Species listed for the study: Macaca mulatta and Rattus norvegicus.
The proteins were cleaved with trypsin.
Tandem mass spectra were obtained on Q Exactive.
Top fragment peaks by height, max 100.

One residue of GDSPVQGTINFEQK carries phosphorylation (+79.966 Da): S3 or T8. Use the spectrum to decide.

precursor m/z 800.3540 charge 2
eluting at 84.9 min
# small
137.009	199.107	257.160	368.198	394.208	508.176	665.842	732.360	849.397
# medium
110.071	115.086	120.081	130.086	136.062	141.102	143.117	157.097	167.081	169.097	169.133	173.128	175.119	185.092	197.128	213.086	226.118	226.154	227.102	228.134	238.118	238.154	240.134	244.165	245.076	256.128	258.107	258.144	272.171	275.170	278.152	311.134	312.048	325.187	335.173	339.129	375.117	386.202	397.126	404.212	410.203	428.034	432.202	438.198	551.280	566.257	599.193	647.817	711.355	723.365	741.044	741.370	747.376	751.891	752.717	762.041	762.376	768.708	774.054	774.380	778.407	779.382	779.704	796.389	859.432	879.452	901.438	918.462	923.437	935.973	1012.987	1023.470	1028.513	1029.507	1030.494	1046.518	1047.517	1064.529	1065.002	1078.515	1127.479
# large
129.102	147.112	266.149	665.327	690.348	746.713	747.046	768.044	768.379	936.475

On the basis of y7 at 879.452, y8 at 936.475 and y9 at 1064.529, the site that fits is S3, not T8. Site: S3. Peptide: GDS[+79.9663]PVQGTINFEQK.

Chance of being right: 99%
Peak assignments: 120.081 [immonium F] | 129.102 [y1-H2O] | 130.086 [y1-NH3] | 147.112 [y1] | 257.160 [y2-H2O] | 258.144 [y2-NH3] | 275.170 [y2] | 325.187 [int PVQ] | 339.129 [b4-H3PO4] | 386.202 [y3-H2O] | 404.212 [y3] | 438.198 [b5-H3PO4] | 551.280 [y4] | 566.257 [b6-H3PO4] | 665.327 [y5] | 778.407 [y6] | 879.452 [y7] | 918.462 [y8-H2O] | 936.475 [y8] | 1046.518 [y9-H2O] | 1047.517 [y9-H2O isotope] | 1064.529 [y9]